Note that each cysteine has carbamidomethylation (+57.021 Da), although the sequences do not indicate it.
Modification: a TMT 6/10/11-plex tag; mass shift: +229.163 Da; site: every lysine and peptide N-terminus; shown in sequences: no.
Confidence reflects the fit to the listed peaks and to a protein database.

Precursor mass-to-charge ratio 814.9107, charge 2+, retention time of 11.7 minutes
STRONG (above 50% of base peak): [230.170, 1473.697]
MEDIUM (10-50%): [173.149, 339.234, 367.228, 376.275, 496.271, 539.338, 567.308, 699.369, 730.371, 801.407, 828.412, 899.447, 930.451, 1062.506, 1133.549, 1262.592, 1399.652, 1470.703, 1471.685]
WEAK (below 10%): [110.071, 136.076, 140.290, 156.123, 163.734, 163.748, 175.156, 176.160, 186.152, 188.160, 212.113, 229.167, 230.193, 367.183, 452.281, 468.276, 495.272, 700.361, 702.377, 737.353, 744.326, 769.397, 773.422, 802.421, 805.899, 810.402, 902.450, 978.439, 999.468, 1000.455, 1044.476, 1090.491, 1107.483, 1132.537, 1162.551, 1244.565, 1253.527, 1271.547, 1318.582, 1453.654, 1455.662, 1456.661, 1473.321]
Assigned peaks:
mz,ion
230.170,tag ion
496.271,b2
367.228,b1
1262.592,y8
1133.549,y7
1062.506,y6
899.447,y5
567.308,b3
376.275,y1
730.371,b4
699.369,y3
930.451,b6
828.412,y4
539.338,y2
339.234,a1
801.407,b5
702.377,a4
805.899,precursor-H2O^2
468.276,a2
110.071,imm(H)
136.076,imm(Y)
902.450,a6
810.402,y4-H2O
First choice: HEAYAECYK - 0.99
Monoisotopic mass: 1627.8070 Da | Bonds covered: 8 of 8 | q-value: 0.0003 | Protein: Collagen alpha-2(VI) chain (COL6A2, P15988) | Residues: 240-248 | Protein's organism: Gallus gallus | Precursor neutral mass: 1627.807 Da | Stretches of unproven order: none

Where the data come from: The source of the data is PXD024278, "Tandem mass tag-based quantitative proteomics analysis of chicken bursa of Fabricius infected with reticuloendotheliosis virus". The sample was obtained from Gallus gallus. The sample: strain: specific-pathogen-free chicken; material: bursa of Fabricius; fraction: 5. Digestion enzyme: trypsin. For these measurements the instrument was Q Exactive Plus and fragmentation was done by HCD.